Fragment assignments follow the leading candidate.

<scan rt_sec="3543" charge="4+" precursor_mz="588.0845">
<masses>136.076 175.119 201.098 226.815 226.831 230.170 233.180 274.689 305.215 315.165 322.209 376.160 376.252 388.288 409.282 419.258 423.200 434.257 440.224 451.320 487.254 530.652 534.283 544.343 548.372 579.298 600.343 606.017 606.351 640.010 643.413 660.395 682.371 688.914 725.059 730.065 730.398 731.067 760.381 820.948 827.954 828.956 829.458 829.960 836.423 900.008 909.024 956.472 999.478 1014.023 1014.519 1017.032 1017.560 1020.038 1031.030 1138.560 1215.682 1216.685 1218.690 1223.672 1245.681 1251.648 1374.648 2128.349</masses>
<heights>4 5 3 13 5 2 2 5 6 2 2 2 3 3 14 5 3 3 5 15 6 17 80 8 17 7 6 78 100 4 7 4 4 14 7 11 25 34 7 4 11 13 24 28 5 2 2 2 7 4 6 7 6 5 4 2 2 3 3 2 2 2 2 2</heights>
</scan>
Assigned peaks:
451.320: y1
548.372: y2
274.689: y2^2+
409.282: y4^2+
688.914: y9^2+
530.652: y11^3+
606.017: y13^3+
419.258: b1
534.283: b2
760.381: b4
487.254: b6^2+
900.008: y13-17^2+
956.472: b6-17
836.423: b12-17^2+
440.224: int(PEGR)
305.215: tag ion
606.351: y13^3+ M+1
Candidate: (+304.21)-NDPEGRPTVFDRLPK(+304.21)
Conf.: 99%
PTMs: a TMTpro tag on the N-terminus and a TMTpro tag on K15
Molecular formula: C92[13C]14H171N25[15N]4O30
Calculated monoisotopic mass: 2348.3098 Da
Precursor error: -0.4 ppm
Explained intensity: 55%
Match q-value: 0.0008
Residues the ladder does not order: P3-E4, G5-R6, P7-D11, R12-L13

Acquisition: The proteins were cleaved with trypsin. The instrument was Orbitrap Fusion Lumos.